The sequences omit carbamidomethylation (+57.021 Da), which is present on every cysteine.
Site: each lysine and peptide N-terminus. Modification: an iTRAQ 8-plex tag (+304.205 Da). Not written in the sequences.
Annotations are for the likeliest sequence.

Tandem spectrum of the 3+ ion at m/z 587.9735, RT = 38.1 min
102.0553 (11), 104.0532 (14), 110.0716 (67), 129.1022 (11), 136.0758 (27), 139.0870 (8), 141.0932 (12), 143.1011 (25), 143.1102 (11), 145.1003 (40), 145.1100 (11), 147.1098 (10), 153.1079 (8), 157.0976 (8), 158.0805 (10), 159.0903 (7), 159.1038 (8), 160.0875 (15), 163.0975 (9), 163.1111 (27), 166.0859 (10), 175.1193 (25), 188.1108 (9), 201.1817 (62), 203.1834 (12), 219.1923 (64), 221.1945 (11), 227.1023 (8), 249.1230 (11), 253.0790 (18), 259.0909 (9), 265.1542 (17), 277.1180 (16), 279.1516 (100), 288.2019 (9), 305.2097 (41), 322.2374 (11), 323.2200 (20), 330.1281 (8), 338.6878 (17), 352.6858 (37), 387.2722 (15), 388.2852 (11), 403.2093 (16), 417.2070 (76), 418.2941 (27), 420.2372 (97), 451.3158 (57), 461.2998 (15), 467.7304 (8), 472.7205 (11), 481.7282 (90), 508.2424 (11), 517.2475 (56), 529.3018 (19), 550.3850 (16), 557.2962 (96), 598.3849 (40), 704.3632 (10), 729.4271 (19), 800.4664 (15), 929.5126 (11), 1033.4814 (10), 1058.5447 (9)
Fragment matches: y1 +F = 166.09; y2 +K = 598.38; y3 +M = 729.43; y4 +A = 800.47; y6 +EE = 1058.54; b1 +D = 420.24; b2 +H = 557.30; b2²⁺ = 279.15; b3 +F = 704.36; b3²⁺ = 352.69; b4²⁺ +E = 417.21; b5²⁺ +E = 481.73; b6 +A = 1033.48; b6²⁺ = 517.25; b5-H2O²⁺ = 472.72; b6-H2O²⁺ = 508.24; a2 = 529.30; internal FE-CO = 249.12; internal EE = 259.09; internal FE = 277.12; internal EEA = 330.13; Imm-E = 102.06; Imm-M = 104.05; Imm-H = 110.07; tag ion = 305.21
Assignment: DHFEEAMKF [near certain]
Modified residues: only the fixed ones | Cleavages seen: 8 of 8 | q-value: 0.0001 | Observed mass: 1760.899 Da | Residues the ladder does not order: none

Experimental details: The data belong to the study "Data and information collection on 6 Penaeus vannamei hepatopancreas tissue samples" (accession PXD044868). The sample under study is from Penaeus vannamei. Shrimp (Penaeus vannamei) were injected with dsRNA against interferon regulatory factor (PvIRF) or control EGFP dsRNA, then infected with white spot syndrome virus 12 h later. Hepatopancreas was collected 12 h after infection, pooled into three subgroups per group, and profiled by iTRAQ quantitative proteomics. Sample details: material: hepatopancreas; treatment: white spot syndrome virus infection; time: 12 h post infection. For digestion, trypsin was used. Note that the instrument was Q Exactive HF.